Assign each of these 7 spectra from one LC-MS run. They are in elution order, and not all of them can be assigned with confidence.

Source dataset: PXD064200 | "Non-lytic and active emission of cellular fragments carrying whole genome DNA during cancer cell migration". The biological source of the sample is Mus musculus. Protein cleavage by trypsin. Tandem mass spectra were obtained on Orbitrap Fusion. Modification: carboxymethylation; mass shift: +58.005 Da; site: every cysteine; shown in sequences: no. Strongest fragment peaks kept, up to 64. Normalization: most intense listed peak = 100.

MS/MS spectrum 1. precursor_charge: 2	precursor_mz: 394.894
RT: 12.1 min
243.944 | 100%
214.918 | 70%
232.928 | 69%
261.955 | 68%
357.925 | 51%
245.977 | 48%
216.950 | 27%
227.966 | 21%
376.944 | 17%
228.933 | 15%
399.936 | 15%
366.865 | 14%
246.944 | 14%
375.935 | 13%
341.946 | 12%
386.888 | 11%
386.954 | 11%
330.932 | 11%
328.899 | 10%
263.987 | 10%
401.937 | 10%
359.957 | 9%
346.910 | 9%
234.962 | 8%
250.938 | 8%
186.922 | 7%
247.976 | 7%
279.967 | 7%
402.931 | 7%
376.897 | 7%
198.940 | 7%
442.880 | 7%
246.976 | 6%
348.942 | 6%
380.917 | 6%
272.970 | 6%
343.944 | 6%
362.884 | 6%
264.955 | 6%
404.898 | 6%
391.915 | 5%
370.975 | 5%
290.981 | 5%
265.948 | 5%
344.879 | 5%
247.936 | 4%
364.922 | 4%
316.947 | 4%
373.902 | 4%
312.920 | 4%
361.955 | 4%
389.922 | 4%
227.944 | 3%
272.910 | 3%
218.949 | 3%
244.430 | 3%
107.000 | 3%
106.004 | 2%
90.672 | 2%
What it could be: unidentified

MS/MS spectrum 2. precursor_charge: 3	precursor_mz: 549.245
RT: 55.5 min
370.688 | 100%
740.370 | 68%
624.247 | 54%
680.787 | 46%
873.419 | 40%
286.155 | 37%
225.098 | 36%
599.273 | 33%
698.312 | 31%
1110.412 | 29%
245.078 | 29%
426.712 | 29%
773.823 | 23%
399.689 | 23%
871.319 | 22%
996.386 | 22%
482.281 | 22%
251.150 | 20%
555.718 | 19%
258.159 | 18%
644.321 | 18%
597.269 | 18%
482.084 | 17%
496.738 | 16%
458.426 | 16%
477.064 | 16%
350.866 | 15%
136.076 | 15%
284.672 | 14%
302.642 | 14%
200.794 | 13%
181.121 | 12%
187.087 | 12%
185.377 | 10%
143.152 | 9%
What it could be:
1. VWLHNCHTGDSYR: 99%
Elemental formula: C71H100N22O22S
Backbone bonds with an ion: 7 of 12
From protein: Lysyl oxidase homolog 4 (Loxl4, Q924C6)
Fragment matches:
* 136.076 = imm Y
* 258.159 = a2
* 286.155 = b2
* 555.718 = y9^2
* 597.269 = y5
* 624.247 = y10^2
* 680.787 = y11^2
* 698.312 = y6
* 773.823 = y12^2
* 996.386 = y8
* 1110.412 = y9

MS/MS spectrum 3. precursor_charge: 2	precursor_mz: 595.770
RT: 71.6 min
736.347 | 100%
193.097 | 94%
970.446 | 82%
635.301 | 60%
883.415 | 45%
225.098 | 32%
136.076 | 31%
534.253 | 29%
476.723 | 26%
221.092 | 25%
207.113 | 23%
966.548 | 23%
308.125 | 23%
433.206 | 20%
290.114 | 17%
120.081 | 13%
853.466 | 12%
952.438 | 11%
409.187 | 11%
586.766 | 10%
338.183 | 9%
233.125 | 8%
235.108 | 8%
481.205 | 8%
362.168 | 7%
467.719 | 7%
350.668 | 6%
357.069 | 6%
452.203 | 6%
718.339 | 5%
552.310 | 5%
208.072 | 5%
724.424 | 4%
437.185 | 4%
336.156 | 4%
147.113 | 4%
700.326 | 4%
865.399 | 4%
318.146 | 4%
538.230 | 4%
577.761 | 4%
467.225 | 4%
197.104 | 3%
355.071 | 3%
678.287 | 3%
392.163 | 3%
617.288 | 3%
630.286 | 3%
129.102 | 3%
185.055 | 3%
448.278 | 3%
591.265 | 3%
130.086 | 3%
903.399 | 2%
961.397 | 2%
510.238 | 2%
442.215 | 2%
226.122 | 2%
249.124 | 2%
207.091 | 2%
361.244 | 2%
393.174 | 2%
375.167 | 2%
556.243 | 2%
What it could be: none found
Some peaks fit a peptide that may have been co-isolated: SHLEYLSTLK/2 at m/z 595.82, with y1 147.113, b2 225.098, b3 338.183, y3 361.244, y4 448.278, b4 467.225, b5 630.286, y6 724.424, y7 853.466, y8 966.548

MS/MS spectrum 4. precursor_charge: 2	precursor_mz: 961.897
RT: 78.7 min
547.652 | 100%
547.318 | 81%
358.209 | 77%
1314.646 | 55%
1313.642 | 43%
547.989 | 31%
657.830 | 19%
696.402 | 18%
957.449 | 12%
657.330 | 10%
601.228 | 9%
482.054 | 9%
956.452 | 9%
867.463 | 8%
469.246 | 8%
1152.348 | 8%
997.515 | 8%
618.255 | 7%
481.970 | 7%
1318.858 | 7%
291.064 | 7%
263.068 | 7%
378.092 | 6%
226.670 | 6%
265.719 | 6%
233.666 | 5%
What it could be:
1. CESCAPGYEGNPIQPGGK: 90%
Elemental formula: C79H119N21O31S2
Backbone bonds with an ion: 6 of 17
From protein: Basement membrane-specific heparan sulfate proteoglycan core protein (Hspg2, Q05793)
Fragment matches:
* 263.068 = a2
* 291.064 = b2
* 358.209 = y4
* 378.092 = b3
* 469.246 = y5-17
* 657.330 = y13^2
* 696.402 = y7
* 867.463 = y9
* 1313.642 = y13
* 1314.646 = y13 13C

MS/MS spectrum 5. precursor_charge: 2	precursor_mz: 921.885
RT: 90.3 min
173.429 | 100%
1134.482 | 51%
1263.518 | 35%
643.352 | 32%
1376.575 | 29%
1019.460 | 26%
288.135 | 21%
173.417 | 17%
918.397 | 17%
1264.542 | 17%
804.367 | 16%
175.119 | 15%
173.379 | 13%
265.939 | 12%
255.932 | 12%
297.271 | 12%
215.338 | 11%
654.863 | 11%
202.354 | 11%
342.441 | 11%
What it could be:
1. ASFCLEDTNCPSGVQR: 90%
Elemental formula: C74H115N21O30S2
Backbone bonds with an ion: 6 of 15
From protein: Lysyl oxidase homolog 4 (Loxl4, Q924C6)
Fragment matches:
* 175.119 = y1
* 288.135 = b3-18
* 643.352 = y6
* 804.367 = y7
* 1019.460 = y9
* 1134.482 = y10
* 1263.518 = y11

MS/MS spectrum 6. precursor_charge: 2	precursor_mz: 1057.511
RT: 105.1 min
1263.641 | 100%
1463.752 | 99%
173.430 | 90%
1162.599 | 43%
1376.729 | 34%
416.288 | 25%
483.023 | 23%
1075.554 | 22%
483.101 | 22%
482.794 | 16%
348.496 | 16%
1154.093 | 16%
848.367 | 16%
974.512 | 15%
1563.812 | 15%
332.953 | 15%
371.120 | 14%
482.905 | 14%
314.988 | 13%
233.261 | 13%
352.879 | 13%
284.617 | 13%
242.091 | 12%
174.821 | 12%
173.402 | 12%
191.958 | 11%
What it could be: no reliable match

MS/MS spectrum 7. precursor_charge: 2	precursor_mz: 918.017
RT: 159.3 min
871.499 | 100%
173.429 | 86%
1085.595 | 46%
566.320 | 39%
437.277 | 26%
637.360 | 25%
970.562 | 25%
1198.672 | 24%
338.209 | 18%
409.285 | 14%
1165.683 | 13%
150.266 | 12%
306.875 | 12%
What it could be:
1. (pyro)-QLLVEAIDVPVGTATLGR: 90%
Elemental formula: C82H139N21O26
Backbone bonds with an ion: 7 of 17
From protein: Integrin beta-4 (Itgb4, A2A863)
Fragment matches:
* 338.209 = b3
* 409.285 = a4
* 437.277 = b4
* 566.320 = b5
* 637.360 = b6
* 871.499 = y9
* 970.562 = y10
* 1085.595 = y11
* 1198.672 = y12